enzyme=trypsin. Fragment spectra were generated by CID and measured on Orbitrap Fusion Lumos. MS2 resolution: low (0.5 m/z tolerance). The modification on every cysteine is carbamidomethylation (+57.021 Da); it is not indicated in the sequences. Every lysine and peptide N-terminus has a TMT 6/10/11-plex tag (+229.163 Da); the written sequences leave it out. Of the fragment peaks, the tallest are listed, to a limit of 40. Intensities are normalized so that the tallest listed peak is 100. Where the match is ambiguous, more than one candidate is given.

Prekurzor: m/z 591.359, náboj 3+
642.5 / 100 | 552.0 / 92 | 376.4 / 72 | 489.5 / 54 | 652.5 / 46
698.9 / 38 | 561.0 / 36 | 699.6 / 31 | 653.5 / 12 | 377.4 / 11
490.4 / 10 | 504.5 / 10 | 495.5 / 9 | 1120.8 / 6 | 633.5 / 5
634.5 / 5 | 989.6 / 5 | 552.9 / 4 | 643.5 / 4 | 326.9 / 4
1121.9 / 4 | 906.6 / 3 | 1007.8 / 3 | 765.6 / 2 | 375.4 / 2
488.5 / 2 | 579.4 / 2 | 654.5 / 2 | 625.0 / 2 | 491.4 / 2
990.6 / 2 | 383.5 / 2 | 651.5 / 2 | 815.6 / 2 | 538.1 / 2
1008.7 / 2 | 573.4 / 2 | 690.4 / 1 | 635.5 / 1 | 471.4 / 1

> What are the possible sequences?
LLADTYTLYLK
Assignment confidence: 0.99

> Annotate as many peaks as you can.
* 376.4 = y1
* 489.5 = y2
* 652.5 = y3
* 326.9 = y3^2
* 765.6 = y4
* 906.6 = b6
* 1007.8 = b7
* 504.5 = b7^2
* 1120.8 = b8
* 561.0 = b8^2
* 698.9 = b10^2
* 989.6 = b7-H2O
* 495.5 = b7-H2O^2
* 552.0 = b8-H2O^2
* 633.5 = b9-H2O^2
* 642.5 = b4 or b9^2
* 377.4 = y1 isotope
* 490.4 = y2 isotope
* 653.5 = y3 isotope
* 990.6 = b7-H2O isotope
* 1008.7 = b7 isotope
* 1121.9 = b8 isotope

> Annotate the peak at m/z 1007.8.
m/z 1007.8 is b7: the first 7 residues (LLADTYT), charge 1+.

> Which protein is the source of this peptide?
DNA-binding ferritin-like protein (Oxidative damage protectant)-like (Synpcc7942_0109, Q31S28), residues 34 to 44; number of other genes with the same peptide: 1.

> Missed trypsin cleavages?
No site was missed.

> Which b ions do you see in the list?
b6, b7, b8 and b10.